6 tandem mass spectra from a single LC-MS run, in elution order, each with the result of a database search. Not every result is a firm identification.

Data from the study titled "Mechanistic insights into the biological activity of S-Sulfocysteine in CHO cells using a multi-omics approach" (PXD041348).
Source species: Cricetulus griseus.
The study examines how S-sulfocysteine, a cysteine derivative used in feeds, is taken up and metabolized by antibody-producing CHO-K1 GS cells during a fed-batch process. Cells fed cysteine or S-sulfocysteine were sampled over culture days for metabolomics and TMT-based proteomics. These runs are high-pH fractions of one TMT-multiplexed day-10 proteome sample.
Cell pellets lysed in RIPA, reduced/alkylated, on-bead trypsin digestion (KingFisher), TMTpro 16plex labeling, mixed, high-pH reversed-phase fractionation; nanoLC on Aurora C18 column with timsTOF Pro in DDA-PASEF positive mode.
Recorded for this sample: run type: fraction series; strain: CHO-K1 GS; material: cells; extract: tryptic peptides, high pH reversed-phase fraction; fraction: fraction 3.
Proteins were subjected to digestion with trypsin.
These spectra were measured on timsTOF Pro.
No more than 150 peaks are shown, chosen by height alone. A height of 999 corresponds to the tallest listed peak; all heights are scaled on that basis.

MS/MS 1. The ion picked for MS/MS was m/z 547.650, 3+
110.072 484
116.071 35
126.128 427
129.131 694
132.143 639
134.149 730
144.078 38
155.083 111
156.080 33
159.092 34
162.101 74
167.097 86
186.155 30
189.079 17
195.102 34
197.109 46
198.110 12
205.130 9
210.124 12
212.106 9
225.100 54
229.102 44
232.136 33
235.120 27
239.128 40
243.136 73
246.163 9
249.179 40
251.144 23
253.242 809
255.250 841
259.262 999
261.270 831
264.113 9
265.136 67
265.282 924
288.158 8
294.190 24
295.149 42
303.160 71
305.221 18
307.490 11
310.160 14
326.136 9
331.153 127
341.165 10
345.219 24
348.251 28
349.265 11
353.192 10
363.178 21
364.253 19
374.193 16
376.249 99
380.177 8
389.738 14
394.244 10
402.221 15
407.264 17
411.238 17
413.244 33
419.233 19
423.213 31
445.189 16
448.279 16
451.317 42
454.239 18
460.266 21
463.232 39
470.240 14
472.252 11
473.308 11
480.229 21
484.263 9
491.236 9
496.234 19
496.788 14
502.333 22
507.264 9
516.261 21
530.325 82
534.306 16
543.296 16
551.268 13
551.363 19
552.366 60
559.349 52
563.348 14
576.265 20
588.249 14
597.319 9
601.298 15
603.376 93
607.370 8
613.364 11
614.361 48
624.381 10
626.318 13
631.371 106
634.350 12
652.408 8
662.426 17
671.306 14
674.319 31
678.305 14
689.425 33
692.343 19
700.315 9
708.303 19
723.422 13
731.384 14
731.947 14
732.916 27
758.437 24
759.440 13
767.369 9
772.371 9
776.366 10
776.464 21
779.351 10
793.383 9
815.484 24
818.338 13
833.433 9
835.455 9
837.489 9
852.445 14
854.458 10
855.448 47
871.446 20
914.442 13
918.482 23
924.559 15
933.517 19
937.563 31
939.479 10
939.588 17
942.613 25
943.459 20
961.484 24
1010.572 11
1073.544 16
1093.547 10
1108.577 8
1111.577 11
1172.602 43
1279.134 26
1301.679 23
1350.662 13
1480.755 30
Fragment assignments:
110.072: immonium H
126.128: reporter
129.131: reporter
132.143: reporter
134.149: reporter
345.219: y3++
348.251: a1+
376.249: b1+
451.317: y1+
473.308: b2+
496.788: y6-H2O++
502.333: a3+
530.325: b3+
552.366: y2+
603.376: a4+
613.364: b4-H2O+
631.371: b4+
689.425: y3+
758.437: y4-H2O+
759.440: y4-H2O+ M+1
776.464: y4+
1010.572: y6+
1172.602: b9-H2O+
Leading candidate: (+304.21)-APGTPHSHTK(+304.21) (75%)

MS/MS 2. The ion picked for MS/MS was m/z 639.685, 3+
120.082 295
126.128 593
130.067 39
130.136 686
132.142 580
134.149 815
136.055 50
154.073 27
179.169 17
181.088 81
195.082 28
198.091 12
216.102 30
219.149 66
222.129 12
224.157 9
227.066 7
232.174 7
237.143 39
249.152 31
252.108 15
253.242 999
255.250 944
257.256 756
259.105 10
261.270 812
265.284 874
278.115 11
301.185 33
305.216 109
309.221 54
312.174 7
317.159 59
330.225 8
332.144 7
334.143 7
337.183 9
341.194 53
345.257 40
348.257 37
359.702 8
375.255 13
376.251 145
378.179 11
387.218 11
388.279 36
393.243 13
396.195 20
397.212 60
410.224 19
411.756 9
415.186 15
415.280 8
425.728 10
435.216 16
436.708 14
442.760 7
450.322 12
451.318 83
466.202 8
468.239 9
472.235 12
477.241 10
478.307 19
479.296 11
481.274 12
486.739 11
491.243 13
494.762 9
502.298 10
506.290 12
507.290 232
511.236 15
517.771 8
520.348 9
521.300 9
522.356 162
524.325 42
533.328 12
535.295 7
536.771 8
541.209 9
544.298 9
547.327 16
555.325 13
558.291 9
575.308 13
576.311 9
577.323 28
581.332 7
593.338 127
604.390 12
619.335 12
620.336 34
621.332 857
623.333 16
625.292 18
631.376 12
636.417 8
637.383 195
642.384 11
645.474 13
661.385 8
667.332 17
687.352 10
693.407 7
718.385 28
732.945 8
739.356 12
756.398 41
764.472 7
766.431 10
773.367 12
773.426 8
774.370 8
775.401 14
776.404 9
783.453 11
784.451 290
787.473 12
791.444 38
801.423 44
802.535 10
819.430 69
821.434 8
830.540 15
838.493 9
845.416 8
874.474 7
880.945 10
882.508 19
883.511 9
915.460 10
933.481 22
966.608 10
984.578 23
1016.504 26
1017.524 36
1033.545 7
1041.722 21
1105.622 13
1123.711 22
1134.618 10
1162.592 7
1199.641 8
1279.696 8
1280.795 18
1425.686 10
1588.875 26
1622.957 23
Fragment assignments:
120.082: immonium F
126.128: reporter
130.136: reporter
132.142: reporter
134.149: reporter
305.216: cleaved tag
348.257: a1+
376.251: b1+
451.318: y1+
479.296: a2+
507.290: b2+
522.356: y2+
593.338: a3+
621.332: b3+
637.383: y3+
718.385: b4+
766.431: y4-H2O+
784.451: y4+
791.444: a5+
801.423: b5-H2O+
819.430: b5+
915.460: b6-H2O+
933.481: b6+
984.578: y6+
1016.504: b7-H2O+
1279.696: y9-NH3+
Leading candidate: (+304.21)-AMNPTNTVFDAK(+304.21) (99%)
Calculated mass: 1916.0323 Da | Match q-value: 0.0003 | Termini: one end was not made by the enzyme

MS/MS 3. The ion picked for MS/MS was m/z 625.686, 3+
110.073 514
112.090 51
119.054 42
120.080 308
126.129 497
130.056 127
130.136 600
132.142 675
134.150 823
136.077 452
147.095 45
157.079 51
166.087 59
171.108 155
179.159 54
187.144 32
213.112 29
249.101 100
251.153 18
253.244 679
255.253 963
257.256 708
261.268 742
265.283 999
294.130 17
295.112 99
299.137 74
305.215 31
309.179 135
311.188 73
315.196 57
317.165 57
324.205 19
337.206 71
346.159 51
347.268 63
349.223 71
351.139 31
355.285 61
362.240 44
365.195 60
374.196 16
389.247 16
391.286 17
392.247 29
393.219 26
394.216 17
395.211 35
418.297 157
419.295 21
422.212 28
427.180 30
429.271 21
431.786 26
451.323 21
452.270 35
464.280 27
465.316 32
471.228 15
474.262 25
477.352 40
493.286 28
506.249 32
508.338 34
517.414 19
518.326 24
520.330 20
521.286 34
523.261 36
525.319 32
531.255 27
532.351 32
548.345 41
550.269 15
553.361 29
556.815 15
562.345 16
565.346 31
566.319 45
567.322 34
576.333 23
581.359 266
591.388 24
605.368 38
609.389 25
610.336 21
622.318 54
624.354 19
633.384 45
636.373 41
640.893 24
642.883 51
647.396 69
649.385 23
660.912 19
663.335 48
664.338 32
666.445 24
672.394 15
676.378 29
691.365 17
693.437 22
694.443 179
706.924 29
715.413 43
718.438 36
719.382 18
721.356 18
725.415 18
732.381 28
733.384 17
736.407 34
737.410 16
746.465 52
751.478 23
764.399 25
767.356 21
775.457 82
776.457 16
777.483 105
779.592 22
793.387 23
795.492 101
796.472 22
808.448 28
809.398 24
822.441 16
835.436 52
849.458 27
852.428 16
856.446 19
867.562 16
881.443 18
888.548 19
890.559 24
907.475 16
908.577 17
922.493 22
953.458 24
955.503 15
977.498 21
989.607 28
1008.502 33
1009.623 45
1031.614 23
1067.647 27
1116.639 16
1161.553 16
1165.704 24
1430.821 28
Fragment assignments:
110.073: immonium H
126.129: reporter
130.136: reporter
132.142: reporter
134.150: reporter
136.077: immonium Y
305.215: cleaved tag
346.159: y3+
418.297: b1+
422.212: int. GVHQ
429.271: int. ITLT
553.361: a2+
581.359: b2+
642.883: b9-H2O++
666.445: a3+
694.443: b3+
777.483: b4-H2O+
795.492: b4+
890.559: b5-H2O+
908.577: b5+
1009.623: b6+
1165.704: b8+
1430.821: b10+
Leading candidate: (+304.21)-IYITLTGVHQVPTE (60%)

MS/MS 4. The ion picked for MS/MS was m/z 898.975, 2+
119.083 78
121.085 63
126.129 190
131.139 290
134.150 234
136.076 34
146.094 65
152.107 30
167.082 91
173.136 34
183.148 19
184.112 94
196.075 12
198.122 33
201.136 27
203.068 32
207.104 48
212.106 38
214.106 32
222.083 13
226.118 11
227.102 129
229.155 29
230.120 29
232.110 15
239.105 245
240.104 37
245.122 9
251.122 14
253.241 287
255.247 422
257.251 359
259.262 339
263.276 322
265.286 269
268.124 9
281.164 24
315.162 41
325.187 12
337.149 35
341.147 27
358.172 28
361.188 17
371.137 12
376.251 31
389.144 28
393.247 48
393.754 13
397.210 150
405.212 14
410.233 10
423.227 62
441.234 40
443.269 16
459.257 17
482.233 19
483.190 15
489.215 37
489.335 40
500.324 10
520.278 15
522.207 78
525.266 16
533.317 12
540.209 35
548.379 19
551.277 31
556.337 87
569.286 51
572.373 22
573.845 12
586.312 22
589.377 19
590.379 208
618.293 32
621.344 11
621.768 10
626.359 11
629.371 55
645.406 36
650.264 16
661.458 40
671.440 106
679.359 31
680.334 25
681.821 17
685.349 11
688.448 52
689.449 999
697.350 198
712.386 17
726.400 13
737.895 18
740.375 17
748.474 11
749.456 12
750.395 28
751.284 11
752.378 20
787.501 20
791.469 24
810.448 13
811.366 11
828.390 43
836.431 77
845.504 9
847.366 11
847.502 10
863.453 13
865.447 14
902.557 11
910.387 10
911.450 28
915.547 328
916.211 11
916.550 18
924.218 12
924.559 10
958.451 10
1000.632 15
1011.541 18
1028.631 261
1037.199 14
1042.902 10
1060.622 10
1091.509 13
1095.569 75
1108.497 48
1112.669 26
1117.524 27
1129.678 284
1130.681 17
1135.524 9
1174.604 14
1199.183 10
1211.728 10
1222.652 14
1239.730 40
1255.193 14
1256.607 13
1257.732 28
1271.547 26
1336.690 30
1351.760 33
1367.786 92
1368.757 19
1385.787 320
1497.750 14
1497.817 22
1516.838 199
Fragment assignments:
126.129: reporter
131.139: reporter
134.150: reporter
358.172: int. TQQ
376.251: b1+
441.234: int. PELT
489.215: int. TQQM
489.335: b2+
522.207: y4-H2O+
540.209: y4+
572.373: b3-H2O+
590.379: b3+
650.264: y5-H2O+
661.458: a4+
671.440: b4-H2O+
689.449: b4+
697.350: int. PELTQQ
915.547: b6+
916.550: b6+ M+1
1000.632: a7+
1028.631: b7+
1108.497: y9+
1129.678: b8+
1130.681: b8+ M+1
1239.730: b9-H2O+
1257.732: b9+
1367.786: b10-H2O+
1368.757: b10-NH3+
1385.787: b10+
1516.838: b11+
Leading candidate: (+304.21)-ALTVPELTQQMFD (99%)
Calculated mass: 1795.9351 Da | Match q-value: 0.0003 | Termini: one end was not made by the enzyme

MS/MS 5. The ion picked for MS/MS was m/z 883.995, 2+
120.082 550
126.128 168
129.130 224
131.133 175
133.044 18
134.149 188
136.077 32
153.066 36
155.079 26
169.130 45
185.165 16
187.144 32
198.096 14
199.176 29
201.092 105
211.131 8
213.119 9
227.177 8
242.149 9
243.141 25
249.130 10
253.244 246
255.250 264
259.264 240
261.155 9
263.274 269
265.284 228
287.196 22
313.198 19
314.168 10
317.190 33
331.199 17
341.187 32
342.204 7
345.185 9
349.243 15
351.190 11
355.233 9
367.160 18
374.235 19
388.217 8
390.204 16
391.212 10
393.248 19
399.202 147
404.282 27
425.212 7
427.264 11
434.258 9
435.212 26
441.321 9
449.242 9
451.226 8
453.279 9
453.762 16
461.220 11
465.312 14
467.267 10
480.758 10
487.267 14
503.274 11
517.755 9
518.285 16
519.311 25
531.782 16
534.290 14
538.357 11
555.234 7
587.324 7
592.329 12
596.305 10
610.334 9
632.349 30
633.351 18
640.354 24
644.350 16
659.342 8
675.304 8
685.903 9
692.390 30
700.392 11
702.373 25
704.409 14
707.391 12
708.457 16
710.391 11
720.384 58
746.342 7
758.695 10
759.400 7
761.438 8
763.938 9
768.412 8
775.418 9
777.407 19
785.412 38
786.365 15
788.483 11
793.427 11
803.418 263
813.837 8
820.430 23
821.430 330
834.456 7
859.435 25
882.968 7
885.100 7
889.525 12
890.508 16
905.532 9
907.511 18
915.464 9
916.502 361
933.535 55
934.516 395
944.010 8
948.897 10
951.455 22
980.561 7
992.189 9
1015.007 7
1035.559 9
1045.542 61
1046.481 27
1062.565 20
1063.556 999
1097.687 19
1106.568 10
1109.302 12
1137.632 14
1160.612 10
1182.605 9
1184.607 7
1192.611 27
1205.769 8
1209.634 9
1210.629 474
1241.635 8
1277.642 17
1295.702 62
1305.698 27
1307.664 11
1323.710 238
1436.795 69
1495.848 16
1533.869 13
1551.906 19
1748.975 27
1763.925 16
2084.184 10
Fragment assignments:
120.082: immonium F
126.128: reporter
129.130: reporter
131.133: reporter
134.149: reporter
227.177: int. LL
242.149: int. LQ
314.168: y3-NH3+
331.199: y3+
355.233: int. LLQ
390.204: int. IEF
404.282: b1+
519.311: b2+
692.390: a4+
702.373: b4-H2O+
720.384: b4+
803.418: b5-H2O+
821.430: b5+
916.502: b6-H2O+
934.516: b6+
1035.559: a7+
1045.542: b7-H2O+
1063.556: b7+
1192.611: b8-H2O+
1210.629: b8+
1305.698: b9-H2O+
1323.710: b9+
1436.795: b10+
Leading candidate: (+304.21)-VDNSTIEFLLLQA (99%)
Calculated mass: 1765.9787 Da | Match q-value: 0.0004 | Termini: one end was not made by the enzyme

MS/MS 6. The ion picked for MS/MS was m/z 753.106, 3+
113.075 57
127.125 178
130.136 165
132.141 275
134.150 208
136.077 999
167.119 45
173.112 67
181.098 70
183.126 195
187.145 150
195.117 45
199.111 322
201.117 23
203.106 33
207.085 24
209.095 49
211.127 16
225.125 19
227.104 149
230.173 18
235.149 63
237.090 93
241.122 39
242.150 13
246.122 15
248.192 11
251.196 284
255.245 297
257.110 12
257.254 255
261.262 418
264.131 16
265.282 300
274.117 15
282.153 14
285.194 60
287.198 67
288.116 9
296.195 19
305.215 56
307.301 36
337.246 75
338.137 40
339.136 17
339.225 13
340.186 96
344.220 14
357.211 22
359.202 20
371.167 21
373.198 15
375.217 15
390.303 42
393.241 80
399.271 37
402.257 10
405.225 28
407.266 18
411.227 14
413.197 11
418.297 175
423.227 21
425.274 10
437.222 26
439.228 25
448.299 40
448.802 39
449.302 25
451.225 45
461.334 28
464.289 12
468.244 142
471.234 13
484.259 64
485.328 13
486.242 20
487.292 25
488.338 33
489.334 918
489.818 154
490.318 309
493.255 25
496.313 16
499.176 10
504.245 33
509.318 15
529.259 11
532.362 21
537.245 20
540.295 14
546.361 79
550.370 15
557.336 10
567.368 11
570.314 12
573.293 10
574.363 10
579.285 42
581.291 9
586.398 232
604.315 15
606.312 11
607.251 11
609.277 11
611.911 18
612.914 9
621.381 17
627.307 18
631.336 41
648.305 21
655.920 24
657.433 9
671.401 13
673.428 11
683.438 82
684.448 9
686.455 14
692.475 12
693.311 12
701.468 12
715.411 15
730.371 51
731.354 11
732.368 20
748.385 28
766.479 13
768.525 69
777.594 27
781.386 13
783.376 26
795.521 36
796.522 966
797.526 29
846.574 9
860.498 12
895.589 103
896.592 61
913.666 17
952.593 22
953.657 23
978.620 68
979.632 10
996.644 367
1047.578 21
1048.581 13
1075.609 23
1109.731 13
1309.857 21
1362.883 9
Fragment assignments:
127.125: reporter
130.136: reporter
132.141: reporter
134.150: reporter
136.077: immonium Y
227.104: int. EP
242.150: int. LQ
288.116: int. SAE
305.215: cleaved tag
340.186: int. PEL
390.303: a1+
407.266: int. PPLV
418.297: b1+
461.334: a2+
468.244: int. PELQ
489.334: b2+
683.438: b4+
730.371: y6-H2O+
731.354: y6-NH3+
748.385: y6+
768.525: a5+
796.522: b5+
797.526: b5+ M+1
895.589: b6+
896.592: b6+ M+1
978.620: b7-H2O+
979.632: b7-H2O+ M+1
996.644: b7+
1109.731: b8+
Leading candidate: (+304.21)-LAPPLVTLLSAEPELQYV (99%)
Calculated mass: 2256.2942 Da | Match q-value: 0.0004 | Termini: one end was not made by the enzyme